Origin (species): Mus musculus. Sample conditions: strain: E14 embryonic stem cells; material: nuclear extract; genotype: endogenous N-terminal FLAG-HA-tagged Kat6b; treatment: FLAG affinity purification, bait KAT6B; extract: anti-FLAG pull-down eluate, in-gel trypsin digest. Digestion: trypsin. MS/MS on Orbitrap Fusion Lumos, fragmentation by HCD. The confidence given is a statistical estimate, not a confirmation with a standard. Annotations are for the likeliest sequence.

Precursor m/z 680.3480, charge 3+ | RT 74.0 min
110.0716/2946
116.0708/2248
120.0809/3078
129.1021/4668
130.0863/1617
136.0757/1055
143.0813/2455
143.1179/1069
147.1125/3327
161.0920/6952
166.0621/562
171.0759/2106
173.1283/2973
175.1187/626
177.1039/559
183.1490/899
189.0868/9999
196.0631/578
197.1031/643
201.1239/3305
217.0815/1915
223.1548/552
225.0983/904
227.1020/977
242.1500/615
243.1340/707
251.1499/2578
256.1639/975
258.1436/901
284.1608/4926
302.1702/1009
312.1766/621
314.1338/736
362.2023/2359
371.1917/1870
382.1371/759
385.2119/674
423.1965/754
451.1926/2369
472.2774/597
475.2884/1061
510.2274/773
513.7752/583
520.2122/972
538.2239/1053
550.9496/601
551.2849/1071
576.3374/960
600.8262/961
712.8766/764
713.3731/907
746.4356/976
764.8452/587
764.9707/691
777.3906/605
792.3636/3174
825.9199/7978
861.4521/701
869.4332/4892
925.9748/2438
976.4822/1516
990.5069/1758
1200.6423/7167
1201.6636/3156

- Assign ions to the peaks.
  147.1125 [y1 +K] | 362.2023 [y3 +SQ] | 475.2884 [y4 +L] | 576.3374 [y5 +T] | 746.4356 [y7 +GI] | 990.5069 [y9 +ED] | 1200.6423 [y11 +PI] | 600.8262 [y11 2+] | 712.8766 [y13 2+ +SH] | 777.3906 [y14 2+ +E] | 825.9199 [y15 2+ +P] | 869.4332 [y16 2+ +S] | 925.9748 [y17 2+ +L] | 189.0868 [b2 +TS] | 302.1702 [b3 +L] | 129.1021 [y1-H2O] | 130.0863 [y1-NH3] | 258.1436 [y2-NH3] | 171.0759 [b2-H2O] | 284.1608 [b3-H2O] | 371.1917 [b4-H2O] | 161.0920 [a2] | 173.1283 [int. SL-CO] | 197.1031 [int. SH-CO] | 201.1239 [int. SL] | 217.0815 [int. ES] | 225.0983 [int. SH] | 227.1020 [int. PE] | 243.1340 [int. IE] | 314.1338 [int. SPE] | 451.1926 [int. PESH] | 110.0716 [imm. H] | 713.3731 [y13 2+ isotope]

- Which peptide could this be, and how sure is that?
  TSLSPESHPIEDGITLSQK
Confidence: firm